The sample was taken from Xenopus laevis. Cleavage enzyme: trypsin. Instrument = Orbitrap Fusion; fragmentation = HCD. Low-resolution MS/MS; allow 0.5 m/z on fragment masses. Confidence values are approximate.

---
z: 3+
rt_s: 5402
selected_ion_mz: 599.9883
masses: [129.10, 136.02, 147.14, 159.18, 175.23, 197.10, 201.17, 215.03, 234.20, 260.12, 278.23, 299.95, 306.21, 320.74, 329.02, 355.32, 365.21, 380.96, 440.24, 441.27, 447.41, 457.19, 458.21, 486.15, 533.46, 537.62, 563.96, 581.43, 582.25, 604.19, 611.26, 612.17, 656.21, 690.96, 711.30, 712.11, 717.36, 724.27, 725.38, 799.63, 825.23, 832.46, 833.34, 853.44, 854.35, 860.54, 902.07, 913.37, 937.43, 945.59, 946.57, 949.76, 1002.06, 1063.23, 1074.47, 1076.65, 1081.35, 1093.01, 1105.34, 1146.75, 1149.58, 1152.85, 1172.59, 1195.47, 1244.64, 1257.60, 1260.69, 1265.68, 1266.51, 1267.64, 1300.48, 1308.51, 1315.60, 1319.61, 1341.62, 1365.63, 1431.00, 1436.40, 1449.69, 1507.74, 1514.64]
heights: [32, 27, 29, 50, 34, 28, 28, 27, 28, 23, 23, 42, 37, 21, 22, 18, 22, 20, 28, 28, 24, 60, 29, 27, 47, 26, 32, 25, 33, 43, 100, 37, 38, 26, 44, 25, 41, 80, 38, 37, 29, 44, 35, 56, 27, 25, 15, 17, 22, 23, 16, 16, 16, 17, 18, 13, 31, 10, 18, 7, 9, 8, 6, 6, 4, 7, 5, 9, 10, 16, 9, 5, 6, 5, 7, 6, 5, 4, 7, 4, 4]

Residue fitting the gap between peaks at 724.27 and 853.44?
The observed gap, 129.17, agrees with the residue mass of glutamate (E), 129.04.

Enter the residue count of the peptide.
Length: 16 residues.

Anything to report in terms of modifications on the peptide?
Yes, this peptide has acetylation on the N-terminus.

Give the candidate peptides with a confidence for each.
(ac)-SGRNPGIELDLAWISK
Match probability: 0.99

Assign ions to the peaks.
y1-H2O+: 129.10
y1+: 147.14
immonium W: 159.18
y2+: 234.20
b6++: 306.21
b4-NH3+: 440.24
b4+: 457.19
y4+: 533.46
y9++: 537.62
y5+: 604.19
b6+: 611.26
b6+ iso1: 612.17
y6+: 717.36
b7+: 724.27
b7+ iso1: 725.38
y7+: 832.46
b8+: 853.44
b8+ iso1: 854.35
y8+: 945.59
y8+ iso1: 946.57
y9+: 1074.47
b10+: 1081.35
y11+: 1244.64
b12+: 1265.68
y12+: 1341.62

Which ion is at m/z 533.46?
For m/z 533.46, the assignment is y4+: the last 4 residues (WISK), charge 1+.

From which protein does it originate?
Deoxyribose-phosphate aldolase (dera.S, Q5M957), residues 2 to 17.